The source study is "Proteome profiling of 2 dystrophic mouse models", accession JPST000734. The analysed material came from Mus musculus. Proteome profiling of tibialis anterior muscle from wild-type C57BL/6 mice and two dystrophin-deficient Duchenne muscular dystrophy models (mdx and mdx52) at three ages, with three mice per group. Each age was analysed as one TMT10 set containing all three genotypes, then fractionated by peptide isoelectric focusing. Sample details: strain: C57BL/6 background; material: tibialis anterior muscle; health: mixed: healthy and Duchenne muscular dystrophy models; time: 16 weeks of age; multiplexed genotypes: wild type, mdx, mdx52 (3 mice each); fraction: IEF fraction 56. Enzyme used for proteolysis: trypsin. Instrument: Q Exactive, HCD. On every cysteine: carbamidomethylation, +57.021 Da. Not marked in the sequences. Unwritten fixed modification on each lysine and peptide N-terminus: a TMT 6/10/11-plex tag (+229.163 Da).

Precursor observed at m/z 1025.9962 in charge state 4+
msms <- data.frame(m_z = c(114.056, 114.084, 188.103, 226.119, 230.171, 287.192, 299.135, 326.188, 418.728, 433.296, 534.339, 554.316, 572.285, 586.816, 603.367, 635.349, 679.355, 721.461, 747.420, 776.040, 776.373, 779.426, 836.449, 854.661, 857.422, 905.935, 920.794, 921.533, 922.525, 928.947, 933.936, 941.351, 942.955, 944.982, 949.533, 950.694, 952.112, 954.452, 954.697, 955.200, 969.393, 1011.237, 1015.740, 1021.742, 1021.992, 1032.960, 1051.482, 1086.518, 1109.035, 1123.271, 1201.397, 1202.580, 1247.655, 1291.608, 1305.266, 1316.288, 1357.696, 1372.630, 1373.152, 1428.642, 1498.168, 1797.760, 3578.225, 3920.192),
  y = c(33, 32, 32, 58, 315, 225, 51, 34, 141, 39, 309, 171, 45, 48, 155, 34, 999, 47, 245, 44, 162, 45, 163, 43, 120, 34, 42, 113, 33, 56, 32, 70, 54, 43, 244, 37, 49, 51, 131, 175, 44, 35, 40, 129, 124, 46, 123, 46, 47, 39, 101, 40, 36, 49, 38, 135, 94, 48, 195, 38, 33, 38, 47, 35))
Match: GPP(ox)GPQGLP(ox)GQP(ox)GTAGEP(ox)GRDGNPGSDGQPGRDGSP(ox)GGK - outside chance
Measured neutral mass: 4099.956 Da
Matched peaks: PQ internal at 226.119, tag ion at 230.171, b1 at 287.192, P(ox)GQ internal at 299.135, y2 at 433.296, b4 at 554.316, y10^2+ at 586.816, y4 at 603.367, y12^2+ at 679.355, y6 at 747.420, y22^3+ at 776.040, b6 at 779.426, b7 at 836.449, y16^2+ at 857.422, y17-NH3^2+ at 905.935, a8 at 921.533, y18^2+ at 942.955, b8 at 949.533, y28^3+ at 952.112, y38^4+ at 954.452, y38^4+ iso1 at 954.697, parent-NH3^4+ at 1021.742, parent-NH3^4+ iso1 at 1021.992, y31^3+ at 1051.482, b21^2+ at 1109.035, b11 at 1247.655, y12 at 1357.696, b27^2+ at 1372.630